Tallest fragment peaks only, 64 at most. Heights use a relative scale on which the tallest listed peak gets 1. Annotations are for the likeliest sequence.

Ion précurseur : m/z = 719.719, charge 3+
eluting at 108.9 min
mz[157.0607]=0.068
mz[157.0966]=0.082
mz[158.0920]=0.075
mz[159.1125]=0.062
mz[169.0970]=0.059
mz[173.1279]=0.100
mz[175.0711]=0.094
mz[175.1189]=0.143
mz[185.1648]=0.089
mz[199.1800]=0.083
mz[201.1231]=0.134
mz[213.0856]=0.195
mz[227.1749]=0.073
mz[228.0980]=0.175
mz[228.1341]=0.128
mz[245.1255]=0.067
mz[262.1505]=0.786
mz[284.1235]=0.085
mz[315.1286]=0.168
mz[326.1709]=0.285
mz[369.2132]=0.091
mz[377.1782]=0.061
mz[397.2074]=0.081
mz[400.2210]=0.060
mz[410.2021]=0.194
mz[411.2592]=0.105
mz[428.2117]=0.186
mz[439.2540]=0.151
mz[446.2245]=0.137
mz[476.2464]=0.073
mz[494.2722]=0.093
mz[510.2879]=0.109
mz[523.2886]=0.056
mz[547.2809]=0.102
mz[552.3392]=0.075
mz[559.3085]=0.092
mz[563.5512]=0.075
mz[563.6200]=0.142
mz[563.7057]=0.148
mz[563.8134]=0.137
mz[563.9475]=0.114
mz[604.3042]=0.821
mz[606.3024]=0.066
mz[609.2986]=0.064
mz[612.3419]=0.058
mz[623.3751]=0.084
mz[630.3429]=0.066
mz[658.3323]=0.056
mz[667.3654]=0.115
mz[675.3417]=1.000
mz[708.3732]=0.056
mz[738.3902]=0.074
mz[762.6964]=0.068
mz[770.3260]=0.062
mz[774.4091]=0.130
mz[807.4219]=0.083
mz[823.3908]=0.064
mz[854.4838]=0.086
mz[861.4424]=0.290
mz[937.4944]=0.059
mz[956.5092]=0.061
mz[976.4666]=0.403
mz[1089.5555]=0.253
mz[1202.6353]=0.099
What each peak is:
m/z 175.1189: y1
m/z 262.1505: y2
m/z 377.1782: y3
m/z 476.2464: y4
m/z 547.2809: y5
m/z 604.3042: y6
m/z 675.3417: y7
m/z 774.4091: y8
m/z 861.4424: y9
m/z 976.4666: y10
m/z 1089.5555: y11
m/z 1202.6353: y12
m/z 175.0711: b2
m/z 446.2245: b5
m/z 559.3085: b6
m/z 630.3429: b7
m/z 158.0920: y1-NH3
m/z 245.1255: y2-NH3
m/z 157.0607: b2-H2O
m/z 228.0980: b3-H2O
m/z 315.1286: b4-H2O
m/z 428.2117: b5-H2O
m/z 937.4944: b10-H2O
m/z 169.0970: internal AP
m/z 173.1279: internal SL-CO
m/z 199.1800: internal LI-CO
m/z 201.1231: internal SL
m/z 213.0856: internal PD
m/z 227.1749: internal LI
m/z 228.1341: internal VAG
m/z 284.1235: internal APD
m/z 326.1709: internal PDL
m/z 397.2074: internal IAPD
m/z 439.2540: internal PDLL
m/z 552.3392: internal PDLLL
m/z 667.3654: internal PDLLLD
Best hit: SSASLIAPDLLLDSVAGAVDSR - confident
PTMs: none; Chemical formula: C92H157N25O34; Theoretical neutral mass: 2156.1325 Da; Intensity explained: 74%; Backbone bonds with an ion: 16 of 21; Protein: Uncharacterized protein (IQCN, A0AC11ESG5); Taxon: Ovis aries

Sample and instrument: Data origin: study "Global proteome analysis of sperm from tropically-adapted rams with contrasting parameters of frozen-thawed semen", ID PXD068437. The sample under study is from Ovis aries. Sample details: strain: hair sheep. Enzyme used for proteolysis: trypsin. The peptides were measured on Q Exactive Plus.